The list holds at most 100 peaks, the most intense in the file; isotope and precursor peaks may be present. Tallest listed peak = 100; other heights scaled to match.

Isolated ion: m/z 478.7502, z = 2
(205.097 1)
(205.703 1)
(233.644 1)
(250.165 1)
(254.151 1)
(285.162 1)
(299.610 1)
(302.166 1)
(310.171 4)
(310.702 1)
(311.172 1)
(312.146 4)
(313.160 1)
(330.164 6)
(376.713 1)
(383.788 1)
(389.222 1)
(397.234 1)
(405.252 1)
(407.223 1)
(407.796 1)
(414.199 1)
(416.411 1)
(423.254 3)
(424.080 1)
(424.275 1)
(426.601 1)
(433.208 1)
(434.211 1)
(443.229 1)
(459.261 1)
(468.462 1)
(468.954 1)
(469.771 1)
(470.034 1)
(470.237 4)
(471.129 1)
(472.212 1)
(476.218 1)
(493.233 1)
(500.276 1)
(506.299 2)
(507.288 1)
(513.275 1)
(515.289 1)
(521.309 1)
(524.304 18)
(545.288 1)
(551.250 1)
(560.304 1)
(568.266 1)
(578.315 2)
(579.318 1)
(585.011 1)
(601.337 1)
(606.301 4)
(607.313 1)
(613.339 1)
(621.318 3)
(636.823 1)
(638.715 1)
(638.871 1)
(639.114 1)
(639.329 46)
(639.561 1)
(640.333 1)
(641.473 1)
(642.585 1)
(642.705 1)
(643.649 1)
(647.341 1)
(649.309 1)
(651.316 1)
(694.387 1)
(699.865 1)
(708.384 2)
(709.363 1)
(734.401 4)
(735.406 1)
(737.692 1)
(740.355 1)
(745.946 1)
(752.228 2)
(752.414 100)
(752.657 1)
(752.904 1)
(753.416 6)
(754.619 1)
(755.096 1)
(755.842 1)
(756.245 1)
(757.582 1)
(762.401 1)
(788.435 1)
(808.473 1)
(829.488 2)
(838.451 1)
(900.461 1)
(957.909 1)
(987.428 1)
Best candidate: GFLDTLYK (99%)
Modified residues: none
Elemental formula: C46H69N9O13
Explained intensity: 78%
Backbone bonds with an ion: 5 of 7
From protein: sphinganine-1-phosphate aldolase (PDIGIT_LOCUS12301, A0A9W4XP37)
Protein positions: 560-567
Fragment assignments:
y6 752.414
y5 639.329
y4 524.304
y6 iso1 753.416
int LDT 330.164
y6-H2O 734.401
y2 310.171
parent-NH3^2 470.237
y5-H2O 621.318
y3 423.254
y4-H2O 506.299
b4 433.208
y6-H2O iso1 735.406
b6 647.341
y5 iso1 640.333
y6^2 376.713
y2 iso1 311.172
b2 205.097

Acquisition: The biological material was derived from Periconia digitata. Sample details: strain: Y3 (CNCM I-4278); material: mycelium. Digestion enzyme: trypsin. Spectra from timsTOF Pro.